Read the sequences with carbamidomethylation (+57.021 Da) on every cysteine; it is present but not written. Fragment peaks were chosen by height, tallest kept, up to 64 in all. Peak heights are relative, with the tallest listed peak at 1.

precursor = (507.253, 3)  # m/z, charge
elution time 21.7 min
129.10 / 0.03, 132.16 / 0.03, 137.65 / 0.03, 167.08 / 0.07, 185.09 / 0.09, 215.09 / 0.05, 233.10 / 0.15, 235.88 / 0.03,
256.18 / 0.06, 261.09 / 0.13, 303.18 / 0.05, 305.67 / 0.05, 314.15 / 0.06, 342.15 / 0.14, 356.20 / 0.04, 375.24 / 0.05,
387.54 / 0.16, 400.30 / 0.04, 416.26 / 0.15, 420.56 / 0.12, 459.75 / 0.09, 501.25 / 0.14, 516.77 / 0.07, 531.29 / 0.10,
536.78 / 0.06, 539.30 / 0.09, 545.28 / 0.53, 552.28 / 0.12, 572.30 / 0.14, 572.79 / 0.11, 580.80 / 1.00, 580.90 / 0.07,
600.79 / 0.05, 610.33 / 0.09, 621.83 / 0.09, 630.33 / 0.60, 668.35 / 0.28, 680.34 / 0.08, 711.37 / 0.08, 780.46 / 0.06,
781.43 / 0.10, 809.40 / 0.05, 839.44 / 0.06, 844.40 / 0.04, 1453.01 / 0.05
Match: EMVAGNHLHDIGRA (0.99)
Formula: C63H102N22O20S; Monoisotopic mass: 1518.7361 Da; Share of listed intensity explained: 69%; Cleavages seen: 10 of 13; Protein match: Methionine aminopeptidase (map, A0A0D8FXP9); Protein positions: 135-148; Organism: Ferrimicrobium acidiphilum; Residues the ladder does not order: E1-M2, G12-A14
Peak annotations:
233.10: a_2
261.09: b_2
303.18: y_3
342.15: b_3-H2O
387.54: y_11^3
416.26: y_4
420.56: y_12^3
459.75: y_8^2
501.25: prec-H2O^3
516.77: y_9^2
531.29: y_5
545.28: y_10^2
580.80: y_11^2
621.83: y_12-NH3^2
630.33: y_12^2
668.35: y_6
781.43: y_7

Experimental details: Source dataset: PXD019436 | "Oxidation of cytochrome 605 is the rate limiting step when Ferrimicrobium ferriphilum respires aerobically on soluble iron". This sample is of Ferrimicrobium acidiphilum DSM 19497 origin. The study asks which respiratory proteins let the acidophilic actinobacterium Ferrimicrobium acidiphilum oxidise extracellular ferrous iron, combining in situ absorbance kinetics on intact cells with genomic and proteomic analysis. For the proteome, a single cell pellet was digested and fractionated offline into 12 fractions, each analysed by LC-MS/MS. Recorded for this sample: strain: DSM 19497; material: cells. Enzyme: trypsin. Note that the data were acquired on Orbitrap Fusion with HCD fragmentation.